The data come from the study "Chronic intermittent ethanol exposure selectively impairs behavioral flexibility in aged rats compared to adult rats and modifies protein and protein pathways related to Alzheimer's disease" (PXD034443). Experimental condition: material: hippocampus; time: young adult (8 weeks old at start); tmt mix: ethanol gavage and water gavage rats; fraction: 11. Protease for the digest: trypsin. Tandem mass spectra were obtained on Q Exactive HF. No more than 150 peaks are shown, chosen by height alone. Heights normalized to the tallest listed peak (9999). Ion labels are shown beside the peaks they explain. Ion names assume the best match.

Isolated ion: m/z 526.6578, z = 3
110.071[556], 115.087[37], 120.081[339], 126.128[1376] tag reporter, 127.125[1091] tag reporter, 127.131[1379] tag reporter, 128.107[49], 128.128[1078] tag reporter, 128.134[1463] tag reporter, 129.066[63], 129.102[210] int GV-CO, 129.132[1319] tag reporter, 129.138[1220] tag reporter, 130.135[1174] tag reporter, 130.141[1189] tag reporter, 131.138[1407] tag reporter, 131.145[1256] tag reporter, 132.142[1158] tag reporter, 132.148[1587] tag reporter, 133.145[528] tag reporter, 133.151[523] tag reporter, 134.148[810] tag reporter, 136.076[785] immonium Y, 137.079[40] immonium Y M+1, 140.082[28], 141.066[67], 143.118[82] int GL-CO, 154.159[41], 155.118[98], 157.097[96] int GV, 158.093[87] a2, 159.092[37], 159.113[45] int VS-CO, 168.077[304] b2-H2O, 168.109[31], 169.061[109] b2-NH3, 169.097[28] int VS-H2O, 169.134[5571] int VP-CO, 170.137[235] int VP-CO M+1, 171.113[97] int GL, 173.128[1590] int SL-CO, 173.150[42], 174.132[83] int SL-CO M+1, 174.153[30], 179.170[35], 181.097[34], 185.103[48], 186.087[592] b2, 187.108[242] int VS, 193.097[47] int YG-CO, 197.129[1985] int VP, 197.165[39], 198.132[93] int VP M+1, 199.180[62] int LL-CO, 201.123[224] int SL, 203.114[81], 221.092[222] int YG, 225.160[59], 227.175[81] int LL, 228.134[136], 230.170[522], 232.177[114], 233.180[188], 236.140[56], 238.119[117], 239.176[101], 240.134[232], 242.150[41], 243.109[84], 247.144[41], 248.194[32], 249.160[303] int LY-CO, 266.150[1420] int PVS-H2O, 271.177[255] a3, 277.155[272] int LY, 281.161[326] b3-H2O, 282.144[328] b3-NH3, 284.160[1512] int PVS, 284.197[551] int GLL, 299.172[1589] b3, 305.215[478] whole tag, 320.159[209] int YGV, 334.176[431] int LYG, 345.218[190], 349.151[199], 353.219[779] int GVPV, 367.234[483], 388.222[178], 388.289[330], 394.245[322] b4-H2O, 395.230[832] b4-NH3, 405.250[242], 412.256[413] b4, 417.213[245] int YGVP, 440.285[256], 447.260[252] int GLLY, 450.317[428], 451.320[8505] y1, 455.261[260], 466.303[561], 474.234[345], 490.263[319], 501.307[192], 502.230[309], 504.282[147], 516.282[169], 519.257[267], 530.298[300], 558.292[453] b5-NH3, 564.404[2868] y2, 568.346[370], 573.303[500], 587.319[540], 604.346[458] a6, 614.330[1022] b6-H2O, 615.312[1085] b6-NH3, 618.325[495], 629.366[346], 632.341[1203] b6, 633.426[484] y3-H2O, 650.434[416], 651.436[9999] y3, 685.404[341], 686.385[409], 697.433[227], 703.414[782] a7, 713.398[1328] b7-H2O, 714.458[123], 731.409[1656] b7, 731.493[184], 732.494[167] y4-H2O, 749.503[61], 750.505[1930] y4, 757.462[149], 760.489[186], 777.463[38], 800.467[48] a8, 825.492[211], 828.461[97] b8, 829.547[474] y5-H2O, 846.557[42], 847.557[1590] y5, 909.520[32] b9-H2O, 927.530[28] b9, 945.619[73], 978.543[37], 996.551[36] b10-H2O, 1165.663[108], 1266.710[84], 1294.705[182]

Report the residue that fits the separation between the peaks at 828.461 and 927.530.
For a gap of 99.069, the match is valine (V), with residue mass 99.068.

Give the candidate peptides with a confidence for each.
QGLLYGVPVSLK(+304.21)
Confidence in the match: 99%

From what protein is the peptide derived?
Fatty-acid amide hydrolase 1 (Faah, P97612), residues 131 to 142.

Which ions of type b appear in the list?
b2, b3, b4, b6, b7, b8 and b9.